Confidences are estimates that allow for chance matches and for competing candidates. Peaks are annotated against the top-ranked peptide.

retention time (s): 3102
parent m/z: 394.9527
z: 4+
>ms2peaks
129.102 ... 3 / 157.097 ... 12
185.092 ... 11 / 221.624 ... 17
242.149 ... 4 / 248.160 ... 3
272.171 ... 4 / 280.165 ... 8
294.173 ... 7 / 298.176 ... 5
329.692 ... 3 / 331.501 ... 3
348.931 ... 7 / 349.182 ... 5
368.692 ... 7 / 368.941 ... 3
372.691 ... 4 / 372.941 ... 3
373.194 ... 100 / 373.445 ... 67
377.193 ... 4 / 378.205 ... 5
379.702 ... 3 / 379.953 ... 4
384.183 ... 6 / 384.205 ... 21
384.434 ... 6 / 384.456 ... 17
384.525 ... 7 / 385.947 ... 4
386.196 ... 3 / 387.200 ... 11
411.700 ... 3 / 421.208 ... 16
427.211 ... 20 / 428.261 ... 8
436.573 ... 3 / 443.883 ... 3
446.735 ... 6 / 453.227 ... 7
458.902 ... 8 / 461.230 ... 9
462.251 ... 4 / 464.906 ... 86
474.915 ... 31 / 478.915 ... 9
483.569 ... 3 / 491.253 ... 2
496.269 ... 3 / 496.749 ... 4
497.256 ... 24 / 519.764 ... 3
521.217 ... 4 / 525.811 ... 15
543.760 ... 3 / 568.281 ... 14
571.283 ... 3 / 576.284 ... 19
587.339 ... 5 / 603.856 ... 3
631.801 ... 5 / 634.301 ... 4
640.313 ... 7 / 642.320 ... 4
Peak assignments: y2 +TK (248.160), y4++ +GH (221.624), y5 +E (571.283), y6 +A (642.320), y7++ +I (378.205), y8++ +H (446.735), y9++ +V (496.269), y10++ +C[+57.0215] (576.284), y10+++ (384.525), y11++ +Q (640.313), y11+++ (427.211), y12+++ +L (464.906), y12++++ (348.931), y13+++ +P (497.256), y13++++ (373.194), b2 +SP (185.092), b3 +L (298.176), b7++ (411.700), b10++ +IAE (568.281), b12+++ +GH (443.883), y1-H2O (129.102), y11-NH3++ (631.801), b3-H2O (280.165), a2 (157.097), y12++++ iso1 (349.182), y13++++ iso1 (373.445)
Possible peptides:
- SPLQC[+57.0215]VHIAEGHTK, 99%
Molecular formula: C67H109N21O21S; Calculated monoisotopic mass: 1575.7828 Da; Precursor mass error: -0.7 ppm; Backbone bonds with an ion: 11 of 13; Termini: one end was not made by the enzyme; Order not shown by the fragments: G11-H12, T13-K14

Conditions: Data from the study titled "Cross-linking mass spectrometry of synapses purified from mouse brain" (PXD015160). The biological material was derived from Mus musculus. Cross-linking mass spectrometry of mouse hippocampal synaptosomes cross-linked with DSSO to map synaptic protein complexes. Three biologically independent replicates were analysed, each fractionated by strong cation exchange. Proteins were digested with trypsin. The mass spectrometer used was LTQ Orbitrap, with CID as the fragmentation method.